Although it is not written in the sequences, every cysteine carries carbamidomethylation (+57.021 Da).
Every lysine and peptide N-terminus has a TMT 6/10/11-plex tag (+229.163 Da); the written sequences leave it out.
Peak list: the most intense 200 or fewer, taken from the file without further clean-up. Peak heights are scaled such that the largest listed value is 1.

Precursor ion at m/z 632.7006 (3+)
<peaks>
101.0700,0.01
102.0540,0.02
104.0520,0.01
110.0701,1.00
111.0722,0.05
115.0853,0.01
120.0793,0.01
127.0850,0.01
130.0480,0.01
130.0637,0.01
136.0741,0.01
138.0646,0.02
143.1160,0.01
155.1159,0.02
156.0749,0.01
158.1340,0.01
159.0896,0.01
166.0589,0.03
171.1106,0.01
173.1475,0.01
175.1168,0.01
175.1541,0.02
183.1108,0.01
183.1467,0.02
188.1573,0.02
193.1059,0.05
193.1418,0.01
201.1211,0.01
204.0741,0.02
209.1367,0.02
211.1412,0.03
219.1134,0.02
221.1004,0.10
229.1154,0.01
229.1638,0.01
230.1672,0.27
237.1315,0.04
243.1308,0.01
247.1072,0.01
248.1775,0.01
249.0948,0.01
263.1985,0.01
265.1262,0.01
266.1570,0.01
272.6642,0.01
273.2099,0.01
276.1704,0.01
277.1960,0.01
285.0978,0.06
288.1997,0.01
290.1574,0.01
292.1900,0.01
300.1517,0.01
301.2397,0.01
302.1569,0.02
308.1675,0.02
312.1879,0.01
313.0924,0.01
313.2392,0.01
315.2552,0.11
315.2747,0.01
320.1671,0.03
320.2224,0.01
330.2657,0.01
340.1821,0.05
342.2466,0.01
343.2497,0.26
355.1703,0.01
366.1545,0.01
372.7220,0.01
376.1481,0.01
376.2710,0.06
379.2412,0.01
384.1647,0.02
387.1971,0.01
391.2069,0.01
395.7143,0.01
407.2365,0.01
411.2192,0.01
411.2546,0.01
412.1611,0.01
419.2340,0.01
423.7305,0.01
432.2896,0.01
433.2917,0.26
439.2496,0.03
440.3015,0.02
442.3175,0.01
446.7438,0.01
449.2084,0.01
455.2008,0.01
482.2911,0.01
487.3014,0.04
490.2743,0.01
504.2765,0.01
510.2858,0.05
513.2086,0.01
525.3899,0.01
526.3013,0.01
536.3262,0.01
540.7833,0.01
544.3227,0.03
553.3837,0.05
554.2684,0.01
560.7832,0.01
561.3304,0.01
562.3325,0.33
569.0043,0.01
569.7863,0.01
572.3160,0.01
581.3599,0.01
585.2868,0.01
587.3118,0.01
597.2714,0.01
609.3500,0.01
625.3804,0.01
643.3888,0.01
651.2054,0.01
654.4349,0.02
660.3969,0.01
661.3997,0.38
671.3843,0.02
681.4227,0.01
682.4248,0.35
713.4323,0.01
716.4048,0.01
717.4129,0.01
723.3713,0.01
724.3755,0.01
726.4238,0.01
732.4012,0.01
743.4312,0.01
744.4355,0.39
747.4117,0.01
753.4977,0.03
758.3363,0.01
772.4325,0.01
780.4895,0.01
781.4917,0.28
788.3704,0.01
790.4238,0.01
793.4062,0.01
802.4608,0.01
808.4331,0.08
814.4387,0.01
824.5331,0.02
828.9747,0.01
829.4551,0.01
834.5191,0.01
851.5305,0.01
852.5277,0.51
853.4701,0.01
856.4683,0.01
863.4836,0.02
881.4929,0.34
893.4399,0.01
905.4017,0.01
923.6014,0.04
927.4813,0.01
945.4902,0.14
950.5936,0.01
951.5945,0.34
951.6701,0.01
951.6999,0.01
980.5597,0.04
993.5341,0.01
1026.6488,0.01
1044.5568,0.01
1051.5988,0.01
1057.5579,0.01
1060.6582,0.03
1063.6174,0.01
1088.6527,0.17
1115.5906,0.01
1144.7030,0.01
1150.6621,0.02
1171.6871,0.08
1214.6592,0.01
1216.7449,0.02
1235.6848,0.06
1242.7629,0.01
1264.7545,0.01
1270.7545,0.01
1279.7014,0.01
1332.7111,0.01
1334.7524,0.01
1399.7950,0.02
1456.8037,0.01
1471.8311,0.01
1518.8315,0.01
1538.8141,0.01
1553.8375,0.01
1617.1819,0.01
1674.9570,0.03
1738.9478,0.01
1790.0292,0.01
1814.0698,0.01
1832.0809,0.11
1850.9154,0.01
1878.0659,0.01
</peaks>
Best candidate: LPLEVAVHM[Oxidation]VEGK, probability 99%
Formula: C80[13C]8H148N18[15N]2O23S
Monoisotopic mass: 1895.0956 Da
Precursor mass error: -8.2 ppm
Explained intensity: 85%
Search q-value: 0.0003
Source protein: Uncharacterized protein (NEMVEDRAFT_v1g167199, A7S6X0)
Protein's organism: Nematostella vectensis
Residues the ladder does not order: none
Peak identities: imm. E = 102.05 | imm. M = 104.05 | imm. H = 110.07 | imm. H iso1 = 111.07 | int VA-CO = 143.12 | int VA = 171.11 | int PL-CO = 183.15 | int EV-CO = 201.12 | int VH-CO = 209.14 | int PL = 211.14 | int M[Oxidation]V-CO = 219.11 | int EV = 229.12 | intact tag = 230.17 | int VH = 237.13 | int LE = 243.13 | int M[Oxidation]V = 247.11 | y3-H2O(2+) = 272.66 | int HM[Oxidation] = 285.10 | int EVA = 300.15 | int AVH = 308.17 | a1 = 315.26 | int PLE = 340.18 | b1 = 343.25 | int M[Oxidation]VE = 376.15 | y1 = 376.27 | int VHM[Oxidation] = 384.16 | y5-H2O(2+) = 395.71 | int VAVH = 407.24 | y2 = 433.29 | int PLEV = 439.25 | b2 = 440.30 | int AVHM[Oxidation] = 455.20 | int PLEVA = 510.29 | int HM[Oxidation]VE = 513.21 | a3 = 525.39 | y3-H2O = 544.32 | b3 = 553.38 | y3 = 562.33 | int PLEVAV = 609.35 | y4-H2O = 643.39 | a4 = 654.43 | y4 = 661.40 | b4 = 682.42 | b11(2+) = 732.40 | y5-CH4SO = 744.44 | a5 = 753.50 | b5 = 781.49 | y5-H2O = 790.42 | y5 = 808.43 | a6 = 824.53 | b6-H2O = 834.52 | b6 = 852.53 | y6-CH4SO = 881.49 | a7 = 923.60 | y6-H2O = 927.48 | y6 = 945.49 | b7 = 951.59 | y7-CH4SO = 980.56 | y7 = 1044.56 | y8-CH4SO = 1051.60 | a8 = 1060.66 | b8 = 1088.65 | y8 = 1115.59 | y9-CH4SO = 1150.66 | b9-CH4SO = 1171.69 | y9 = 1214.66 | b9 = 1235.68 | b10-CH4SO = 1270.75 | y10-CH4SO = 1279.70 | b10 = 1334.75 | b11-CH4SO = 1399.80 | y12 = 1553.84

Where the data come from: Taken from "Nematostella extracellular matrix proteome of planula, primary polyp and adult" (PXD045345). The sample was obtained from Nematostella vectensis. Conditions of this sample: material: decellularized mesoglea (extracellular matrix). For digestion, trypsin was used. The experiment used Q Exactive as its mass spectrometer.